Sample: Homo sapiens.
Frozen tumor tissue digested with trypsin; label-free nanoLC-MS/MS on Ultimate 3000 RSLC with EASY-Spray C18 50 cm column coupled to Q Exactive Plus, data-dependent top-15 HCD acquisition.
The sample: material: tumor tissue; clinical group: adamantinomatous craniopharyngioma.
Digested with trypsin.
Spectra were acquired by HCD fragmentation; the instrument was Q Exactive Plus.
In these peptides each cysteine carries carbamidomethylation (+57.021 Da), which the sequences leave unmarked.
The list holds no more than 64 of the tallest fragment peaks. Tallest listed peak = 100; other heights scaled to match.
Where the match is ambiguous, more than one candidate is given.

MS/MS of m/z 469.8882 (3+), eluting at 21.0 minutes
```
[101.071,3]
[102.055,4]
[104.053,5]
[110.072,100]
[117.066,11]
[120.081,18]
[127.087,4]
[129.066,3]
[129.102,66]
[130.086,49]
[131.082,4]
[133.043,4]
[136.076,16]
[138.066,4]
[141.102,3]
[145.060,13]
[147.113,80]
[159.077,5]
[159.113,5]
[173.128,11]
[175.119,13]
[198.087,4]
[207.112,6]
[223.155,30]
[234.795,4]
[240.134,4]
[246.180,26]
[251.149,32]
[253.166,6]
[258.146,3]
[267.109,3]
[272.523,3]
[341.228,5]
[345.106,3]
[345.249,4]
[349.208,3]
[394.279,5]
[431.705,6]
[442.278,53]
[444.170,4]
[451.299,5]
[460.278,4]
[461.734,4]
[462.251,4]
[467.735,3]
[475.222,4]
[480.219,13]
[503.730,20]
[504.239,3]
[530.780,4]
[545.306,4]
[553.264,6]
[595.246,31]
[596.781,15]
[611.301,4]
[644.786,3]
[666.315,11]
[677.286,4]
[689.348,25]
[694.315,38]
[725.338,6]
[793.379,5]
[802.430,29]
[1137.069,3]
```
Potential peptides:
1. GSASVGSHNFDTTK, confident, 99%
Elemental formula: C58H90N18O23
Calculated monoisotopic mass: 1406.6426 Da
Precursor error: +0.1 ppm
Explained intensity: 47%
Bond coverage: 10 of 13
Source protein: Collagen alpha-1(VI) chain (COL6A1, P12109)
Observed mass: 1406.643 Da
Termini: one end was not made by the enzyme
Fragment assignments: 110.072: H immonium | 147.113: y1 | 129.102: y1-H2O | 130.086: y1-NH3 | 503.730: y9(2+) | 120.081: F immonium | 596.781: y11(2+) | 145.060: b2 | 117.066: a2 | 431.705: y7(2+) | 553.264: y10(2+) | 725.338: y6 | 240.134: int(ASV-H2O) | 475.222: y8(2+) | 198.087: b3-H2O | 611.301: y5 | 349.208: y3 | 258.146: int(ASV)